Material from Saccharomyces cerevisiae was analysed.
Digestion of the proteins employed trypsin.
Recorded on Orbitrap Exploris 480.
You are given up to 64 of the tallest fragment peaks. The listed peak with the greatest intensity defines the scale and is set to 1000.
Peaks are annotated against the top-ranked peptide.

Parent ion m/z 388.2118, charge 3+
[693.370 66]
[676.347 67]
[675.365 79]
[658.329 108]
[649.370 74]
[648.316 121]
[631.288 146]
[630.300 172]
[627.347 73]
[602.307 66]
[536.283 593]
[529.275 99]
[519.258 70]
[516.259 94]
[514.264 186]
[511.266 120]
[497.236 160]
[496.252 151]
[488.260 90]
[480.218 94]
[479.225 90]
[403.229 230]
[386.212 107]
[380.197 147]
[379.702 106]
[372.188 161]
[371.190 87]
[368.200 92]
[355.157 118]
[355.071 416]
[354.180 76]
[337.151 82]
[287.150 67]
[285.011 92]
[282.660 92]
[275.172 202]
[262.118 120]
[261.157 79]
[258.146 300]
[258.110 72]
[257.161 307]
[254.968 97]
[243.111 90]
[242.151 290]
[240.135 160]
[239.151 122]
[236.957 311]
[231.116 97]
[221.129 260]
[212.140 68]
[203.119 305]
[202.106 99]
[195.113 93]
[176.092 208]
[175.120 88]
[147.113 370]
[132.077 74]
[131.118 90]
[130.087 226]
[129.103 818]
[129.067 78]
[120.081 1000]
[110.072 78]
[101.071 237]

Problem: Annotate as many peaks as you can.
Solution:
ion	m/z
imm(Q)	101.071
b2-H2O 2+	120.081
y1-H2O	129.103
y1-NH3	130.087
y1	147.113
y3 2+	195.113
b2-H2O	239.151
b2-NH3	240.135
b2	257.161
y2-NH3	258.146
y2	275.172
y3-NH3	372.188
b4-H2O	496.252
b4-NH3	497.236
b4	514.264
y4-NH3	519.258
y4	536.283
b5	627.347
y5	649.370

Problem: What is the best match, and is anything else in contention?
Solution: KQEQIFNQK 99%

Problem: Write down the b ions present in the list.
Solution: b2, b4 and b5.

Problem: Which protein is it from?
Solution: Coatomer subunit gamma (SEC21, P32074), residues 622 to 630.